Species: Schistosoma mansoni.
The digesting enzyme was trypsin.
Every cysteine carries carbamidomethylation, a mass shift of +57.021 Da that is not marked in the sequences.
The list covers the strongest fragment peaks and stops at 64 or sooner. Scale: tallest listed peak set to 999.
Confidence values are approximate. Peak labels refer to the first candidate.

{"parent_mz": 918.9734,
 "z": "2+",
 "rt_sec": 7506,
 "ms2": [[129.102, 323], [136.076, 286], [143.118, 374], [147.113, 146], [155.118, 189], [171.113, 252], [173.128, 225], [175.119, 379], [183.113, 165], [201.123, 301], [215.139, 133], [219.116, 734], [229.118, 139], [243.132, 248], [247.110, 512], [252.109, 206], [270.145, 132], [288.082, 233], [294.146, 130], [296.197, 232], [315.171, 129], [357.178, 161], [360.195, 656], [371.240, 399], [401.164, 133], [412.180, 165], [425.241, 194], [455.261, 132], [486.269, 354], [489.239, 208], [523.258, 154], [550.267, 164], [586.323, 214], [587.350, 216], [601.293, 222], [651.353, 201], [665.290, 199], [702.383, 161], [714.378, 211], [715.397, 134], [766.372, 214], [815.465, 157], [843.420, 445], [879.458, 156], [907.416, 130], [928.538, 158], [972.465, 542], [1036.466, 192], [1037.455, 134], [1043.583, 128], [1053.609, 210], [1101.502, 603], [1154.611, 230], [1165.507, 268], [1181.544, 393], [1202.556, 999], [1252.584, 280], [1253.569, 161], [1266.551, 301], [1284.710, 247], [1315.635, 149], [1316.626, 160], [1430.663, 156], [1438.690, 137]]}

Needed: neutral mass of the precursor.
1835.932 Da, i.e. (m/z − 1.00728) × 2.

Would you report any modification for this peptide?
Yes, it has oxidation on M1 and oxidation on M14.

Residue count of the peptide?
Number of residues: 15.

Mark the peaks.
mz,ion
147.113,y_1 +K
294.146,y_2 +M[+15.9949]
523.258,y_4 +TQ
651.353,y_5 +K
766.372,y_6 +D
879.458,y_7 +L
247.110,b_2 +M[+15.9949]V
360.195,b_3 +L
489.239,b_4 +E
129.102,y_1-H2O
587.350,y_5-CH4SO
815.465,y_7-CH4SO
1284.710,y_11-CH4SO
183.113,b_2-CH4SO
296.197,b_3-CH4SO
425.241,b_4-CH4SO
219.116,a_2

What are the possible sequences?
M[+15.9949]VLELQDLLDKTQM[+15.9949]K (prob. 0.99)
Probable second peptide in the scan: GLGDDLTEEEIDDM[+15.9949]IR, 2+, precursor 918.91. Ions: b_2 171.113, y_1 175.119, y_4 550.267, y_5 665.290, y_7 907.416, y_8 1036.466, y_9 1165.507, y_10 1266.551